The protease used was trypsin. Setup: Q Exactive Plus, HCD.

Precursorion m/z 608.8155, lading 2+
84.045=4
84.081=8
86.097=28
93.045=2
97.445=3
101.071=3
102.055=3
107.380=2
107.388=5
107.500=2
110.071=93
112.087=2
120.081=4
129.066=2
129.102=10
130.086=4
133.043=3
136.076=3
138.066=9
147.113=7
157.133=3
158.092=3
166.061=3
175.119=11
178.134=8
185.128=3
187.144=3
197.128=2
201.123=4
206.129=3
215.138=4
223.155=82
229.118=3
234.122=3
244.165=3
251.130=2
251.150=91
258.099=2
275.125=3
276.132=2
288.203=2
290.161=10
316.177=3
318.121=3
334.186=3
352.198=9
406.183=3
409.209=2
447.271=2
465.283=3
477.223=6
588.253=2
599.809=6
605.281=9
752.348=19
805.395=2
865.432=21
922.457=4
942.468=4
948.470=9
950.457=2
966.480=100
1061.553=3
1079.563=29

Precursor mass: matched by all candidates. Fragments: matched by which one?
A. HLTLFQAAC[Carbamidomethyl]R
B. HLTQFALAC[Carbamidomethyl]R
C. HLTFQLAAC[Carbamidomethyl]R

Selected: A, HLTLFQAAC[Carbamidomethyl]R.

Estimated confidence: 99%
Matched peaks: y1 at 175.119; y3 at 406.183; y4 at 477.223; y5 at 605.281; y6 at 752.348; y7 at 865.432; y8 at 966.480; y9 at 1079.563; b2 at 251.150; b3 at 352.198; b4 at 465.283; y1-NH3 at 158.092; y2-NH3 at 318.121; y5-NH3 at 588.253; y8-H2O at 948.470; y9-H2O at 1061.553; b3-H2O at 334.186; b4-H2O at 447.271; a2 at 223.155; parent-H2O++ at 599.809; int LT-CO at 187.144; int LT-H2O at 197.128; int LT at 215.138; int FQ at 276.132; imm Q-NH3 at 84.045; imm L/I at 86.097; imm Q at 101.071; imm H at 110.071; imm R-NH3 at 112.087; imm F at 120.081; imm C(cam) at 133.043